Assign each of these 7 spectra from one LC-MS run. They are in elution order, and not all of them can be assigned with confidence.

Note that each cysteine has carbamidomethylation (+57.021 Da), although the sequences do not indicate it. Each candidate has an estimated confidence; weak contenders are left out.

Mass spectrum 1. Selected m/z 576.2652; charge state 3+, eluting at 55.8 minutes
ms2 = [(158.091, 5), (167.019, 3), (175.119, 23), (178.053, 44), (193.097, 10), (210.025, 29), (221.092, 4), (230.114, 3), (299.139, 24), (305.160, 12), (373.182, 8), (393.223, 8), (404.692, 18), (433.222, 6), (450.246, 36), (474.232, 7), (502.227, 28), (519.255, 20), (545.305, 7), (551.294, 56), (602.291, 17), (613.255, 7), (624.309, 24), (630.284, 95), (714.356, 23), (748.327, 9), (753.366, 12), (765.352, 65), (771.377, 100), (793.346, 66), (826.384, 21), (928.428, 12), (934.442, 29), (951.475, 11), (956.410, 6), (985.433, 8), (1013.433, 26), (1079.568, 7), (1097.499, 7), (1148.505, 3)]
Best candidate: RSEEQYYGYTGAFR [99%]
Specificity: one end was not made by the enzyme
Peak assignments: y7 at 771.377, b5 at 630.284, b6 at 793.346, a6 at 765.352, y5 at 551.294, y4 at 450.246, y8 at 934.442, b4 at 502.227, b8 at 1013.433, y1 at 175.119, y6 at 714.356, a5 at 602.291, y7-H2O at 753.366, y2-NH3 at 305.160, int. YG-CO at 193.097, b3 at 373.182, a8 at 985.433, y3 at 393.223, a4 at 474.232, y9 at 1097.499, b5-NH3 at 613.255, y4-NH3 at 433.222, b7 at 956.410, y1-NH3 at 158.091, int. YG at 221.092, int. TGA at 230.114

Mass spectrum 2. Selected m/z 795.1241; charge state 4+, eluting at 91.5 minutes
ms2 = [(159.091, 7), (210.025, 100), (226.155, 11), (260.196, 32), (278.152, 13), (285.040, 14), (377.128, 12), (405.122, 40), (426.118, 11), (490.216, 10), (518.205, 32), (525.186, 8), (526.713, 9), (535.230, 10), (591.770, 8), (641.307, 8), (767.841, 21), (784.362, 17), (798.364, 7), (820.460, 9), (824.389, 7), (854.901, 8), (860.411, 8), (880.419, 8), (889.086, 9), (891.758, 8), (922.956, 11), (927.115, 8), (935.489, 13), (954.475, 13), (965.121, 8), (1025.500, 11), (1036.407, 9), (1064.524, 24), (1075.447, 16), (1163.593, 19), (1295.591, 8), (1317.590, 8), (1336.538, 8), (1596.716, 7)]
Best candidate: GEPNNSGGREPCIVINWGDEYRWNDIK at M+2 [55%]
Peak assignments: y2 at 260.196, y13^2 at 854.901, y10 at 1295.591, imm. W at 159.091, y12^2 at 798.364

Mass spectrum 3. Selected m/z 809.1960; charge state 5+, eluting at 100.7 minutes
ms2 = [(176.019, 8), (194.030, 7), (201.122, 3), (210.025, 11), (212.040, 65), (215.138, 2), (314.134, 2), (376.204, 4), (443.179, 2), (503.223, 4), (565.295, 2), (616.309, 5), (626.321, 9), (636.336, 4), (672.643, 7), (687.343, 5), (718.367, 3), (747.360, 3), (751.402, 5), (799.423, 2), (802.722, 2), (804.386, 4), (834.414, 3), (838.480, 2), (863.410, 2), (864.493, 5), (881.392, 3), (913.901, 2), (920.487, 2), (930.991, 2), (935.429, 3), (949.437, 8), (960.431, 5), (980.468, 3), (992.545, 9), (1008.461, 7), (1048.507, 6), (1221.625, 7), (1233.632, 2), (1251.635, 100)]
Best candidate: DIKIPEGPDFFDEDYTGNQYVYLHAQFPSHKLEK at M+1 [35%]
Peak assignments: a2 at 201.122, y7 at 838.480, y13^2 at 799.423

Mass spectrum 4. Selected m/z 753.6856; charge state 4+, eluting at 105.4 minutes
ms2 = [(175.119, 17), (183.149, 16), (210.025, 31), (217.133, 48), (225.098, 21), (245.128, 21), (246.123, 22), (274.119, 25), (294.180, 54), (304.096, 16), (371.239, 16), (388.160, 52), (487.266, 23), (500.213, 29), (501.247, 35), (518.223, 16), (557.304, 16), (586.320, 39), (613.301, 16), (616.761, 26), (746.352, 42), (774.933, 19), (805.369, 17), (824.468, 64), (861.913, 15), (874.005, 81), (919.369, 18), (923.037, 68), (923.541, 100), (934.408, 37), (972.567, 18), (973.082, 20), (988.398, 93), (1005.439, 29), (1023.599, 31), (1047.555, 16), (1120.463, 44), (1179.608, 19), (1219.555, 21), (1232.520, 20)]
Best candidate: SHYIPGVPLTVVVVVRLPNGSPAVGEPVR at M+3 [80%] or SHYIPGVPLTVVVVVRLPN(deam)GSPAVGEPVR at M+2 [10%]
Protein match: Complement C4 (LOC106573398, A0ABM3EVL7); Location: 369-397; Organism: Salmo salar
Peak assignments for the leading candidate: y18^2 iso1 at 923.541, y18^2 at 923.037, y8 at 824.468, b3 at 388.160, b4 at 501.247, b2 at 225.098, y12 at 1179.608, y19^2 at 972.567, y1 at 175.119, y5 at 557.304, y3 at 371.239, b10-H2O at 1047.555

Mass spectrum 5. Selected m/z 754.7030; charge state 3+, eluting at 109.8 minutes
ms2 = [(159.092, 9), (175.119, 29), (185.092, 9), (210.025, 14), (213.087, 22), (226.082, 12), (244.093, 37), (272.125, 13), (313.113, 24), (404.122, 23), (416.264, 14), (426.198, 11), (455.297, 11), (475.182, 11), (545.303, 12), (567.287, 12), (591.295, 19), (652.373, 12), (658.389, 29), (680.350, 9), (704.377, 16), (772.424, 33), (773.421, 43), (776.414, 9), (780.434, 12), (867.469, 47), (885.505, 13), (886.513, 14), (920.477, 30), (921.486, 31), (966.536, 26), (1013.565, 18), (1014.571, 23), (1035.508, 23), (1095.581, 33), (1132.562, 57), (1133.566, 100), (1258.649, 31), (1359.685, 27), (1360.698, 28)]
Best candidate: DQCIVDGLTYEVSQTFTKR at M+2 [99%]
Peak assignments: y7 at 867.469, b2 at 244.093, y9 at 1095.581, y10 at 1258.649, y16-NH3^2 at 920.477, y1 at 175.119, y11 iso1 at 1360.698, y11 at 1359.685, y8 at 966.536, b3 at 404.122, int. VDG at 272.125, y5 at 652.373, y6 at 780.434, b2-H2O at 226.082, y11^2 at 680.350

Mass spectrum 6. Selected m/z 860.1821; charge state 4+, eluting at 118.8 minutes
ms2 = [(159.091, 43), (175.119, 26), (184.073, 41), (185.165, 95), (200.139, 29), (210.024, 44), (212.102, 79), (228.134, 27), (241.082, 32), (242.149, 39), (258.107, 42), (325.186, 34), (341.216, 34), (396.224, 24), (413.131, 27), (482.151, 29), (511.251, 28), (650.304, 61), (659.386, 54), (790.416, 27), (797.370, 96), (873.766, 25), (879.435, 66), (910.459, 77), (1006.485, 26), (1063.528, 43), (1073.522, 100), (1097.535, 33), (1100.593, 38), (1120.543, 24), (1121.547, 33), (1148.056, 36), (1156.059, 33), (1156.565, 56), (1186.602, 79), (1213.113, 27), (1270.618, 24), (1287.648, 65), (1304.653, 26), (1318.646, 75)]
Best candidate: VLQEGDSAPNIADLSKEENHTLYIFGWMTR at M+3 [70%] or VLQEGDSAPN(deam)IADLSKEENHTLYIFGWMTR at M+2 [20%]
Protein match: Protein LEG1 homolog (LOC106571352, A0A1S3M9N9); Location: 274-303; Organism: Salmo salar
Peak assignments for the leading candidate: y8 at 1073.522, y6 at 797.370, a2 at 185.165, int. PN at 212.102, y9 at 1186.602, y7 at 910.459, y10 at 1287.648, y5 at 650.304, y19^2 iso1 at 1156.565, imm. W at 159.091, int. QE at 258.107, int. LQ at 242.149, b3 at 341.216, int. PNI at 325.186, y19^2 at 1156.059, int. NI-CO at 200.139, int. PNIAD at 511.251, int. NI at 228.134, y16^2 at 1006.485, y1 at 175.119, y10-NH3 at 1270.618, y18^2 at 1120.543, int. APNI at 396.224

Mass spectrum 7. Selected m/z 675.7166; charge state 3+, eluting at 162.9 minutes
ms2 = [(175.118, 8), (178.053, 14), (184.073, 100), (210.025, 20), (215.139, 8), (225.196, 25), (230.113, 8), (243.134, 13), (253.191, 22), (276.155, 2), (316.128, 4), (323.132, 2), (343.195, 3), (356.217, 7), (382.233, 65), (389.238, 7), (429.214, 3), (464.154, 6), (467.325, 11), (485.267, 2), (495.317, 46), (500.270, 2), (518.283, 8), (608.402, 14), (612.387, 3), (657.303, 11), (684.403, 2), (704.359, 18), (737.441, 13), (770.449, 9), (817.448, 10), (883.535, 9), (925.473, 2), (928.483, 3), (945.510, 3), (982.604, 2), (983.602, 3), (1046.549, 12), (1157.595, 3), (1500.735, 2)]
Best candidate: unassigned

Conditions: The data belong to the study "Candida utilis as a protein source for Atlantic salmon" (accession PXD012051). The specimen is from Salmo salar. Recorded for this sample: material: blood plasma. Proteolytic enzyme: trypsin. MS/MS acquired on Q Exactive.